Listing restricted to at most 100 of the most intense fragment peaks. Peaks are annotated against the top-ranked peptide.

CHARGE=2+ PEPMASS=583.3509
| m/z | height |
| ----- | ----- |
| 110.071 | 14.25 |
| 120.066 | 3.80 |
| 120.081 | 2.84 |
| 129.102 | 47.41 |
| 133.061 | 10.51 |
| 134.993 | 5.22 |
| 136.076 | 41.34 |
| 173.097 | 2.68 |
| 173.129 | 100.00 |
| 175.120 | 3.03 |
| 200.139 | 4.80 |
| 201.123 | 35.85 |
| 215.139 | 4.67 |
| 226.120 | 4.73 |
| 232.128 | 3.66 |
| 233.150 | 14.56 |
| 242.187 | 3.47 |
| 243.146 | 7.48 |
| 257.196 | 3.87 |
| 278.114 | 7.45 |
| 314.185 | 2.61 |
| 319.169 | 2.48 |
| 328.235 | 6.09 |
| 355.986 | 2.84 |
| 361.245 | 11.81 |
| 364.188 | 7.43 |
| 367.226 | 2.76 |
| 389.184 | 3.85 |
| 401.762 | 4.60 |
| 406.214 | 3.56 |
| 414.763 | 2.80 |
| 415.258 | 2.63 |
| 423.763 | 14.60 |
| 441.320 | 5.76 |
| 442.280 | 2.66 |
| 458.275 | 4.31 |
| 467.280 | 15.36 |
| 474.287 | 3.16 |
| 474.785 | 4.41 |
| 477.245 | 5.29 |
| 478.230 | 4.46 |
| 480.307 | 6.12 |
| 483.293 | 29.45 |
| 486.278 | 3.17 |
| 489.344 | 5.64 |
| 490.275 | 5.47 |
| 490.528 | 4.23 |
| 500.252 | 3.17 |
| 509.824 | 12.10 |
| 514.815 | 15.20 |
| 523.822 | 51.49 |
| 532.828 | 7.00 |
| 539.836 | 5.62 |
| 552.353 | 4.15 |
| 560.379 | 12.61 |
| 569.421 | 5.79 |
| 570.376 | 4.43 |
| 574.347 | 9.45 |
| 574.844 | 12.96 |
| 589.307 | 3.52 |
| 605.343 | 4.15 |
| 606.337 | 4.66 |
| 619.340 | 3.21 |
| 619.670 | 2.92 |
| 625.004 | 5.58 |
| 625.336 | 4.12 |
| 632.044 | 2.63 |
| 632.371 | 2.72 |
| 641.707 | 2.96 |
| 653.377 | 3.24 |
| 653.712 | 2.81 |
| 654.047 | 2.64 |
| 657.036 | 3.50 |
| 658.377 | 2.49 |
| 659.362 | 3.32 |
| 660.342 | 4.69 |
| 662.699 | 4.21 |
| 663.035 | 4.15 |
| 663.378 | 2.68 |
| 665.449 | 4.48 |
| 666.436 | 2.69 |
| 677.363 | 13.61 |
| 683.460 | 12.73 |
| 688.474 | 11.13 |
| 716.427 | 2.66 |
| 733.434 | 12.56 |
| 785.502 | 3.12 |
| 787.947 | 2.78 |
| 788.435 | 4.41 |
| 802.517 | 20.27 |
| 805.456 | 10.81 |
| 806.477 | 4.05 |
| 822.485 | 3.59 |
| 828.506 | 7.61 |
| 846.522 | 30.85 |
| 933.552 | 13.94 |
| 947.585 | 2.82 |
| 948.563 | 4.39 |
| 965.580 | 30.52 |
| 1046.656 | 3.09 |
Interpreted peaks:
y1	120.066
y2	233.150
y3	361.245
y4	489.344
y5	560.379
y6	688.474
y7	802.517
y7^2	401.762
y8	965.580
y8^2	483.293
y9^2	539.836
b2	201.123
b3	364.188
b4	478.230
b6	677.363
b7	805.456
b8	933.552
b8^2	467.280
b9^2	523.822
y2-H2O	215.139
y8-H2O^2	474.287
y8-NH3^2	474.785
b6-NH3	660.342
b7-NH3	788.435
b8-H2O^2	458.275
b9-H2O^2	514.815
a2	173.129
parent-H2O^2	574.347
parent-NH3^2	574.844
int(KA)	200.139
int(KL)	242.187
int(NK)	243.146
int(KK)	257.196
int(YN)	278.114
int(NKA)	314.185
int(KAK)	328.235
int(AKKL)	441.320
int(NKAK)	442.280
int(YNKA)	477.245
imm Y	136.076
Suggested sequence: SLYNKAKKLT (confidence 0.99)
Modified residues: none
Molecular formula: C53H92N14O15
Precursor mass error: +0.5 ppm
Matched intensity: 62%
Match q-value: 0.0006
From protein: 26S proteasome non-ATPase regulatory subunit 11 (PSMD11, O00231)
Location: 413-422
Taxon: Homo sapiens
Order not shown by the fragments: none

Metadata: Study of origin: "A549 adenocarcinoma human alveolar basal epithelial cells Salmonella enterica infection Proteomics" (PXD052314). Species in the dataset: Escherichia coli and Homo sapiens. Conditions of this sample: strain: A549; material: cells. The peptides under study were measured in the absence of a protease digestion step. Setup: Orbitrap Exploris 480, HCD.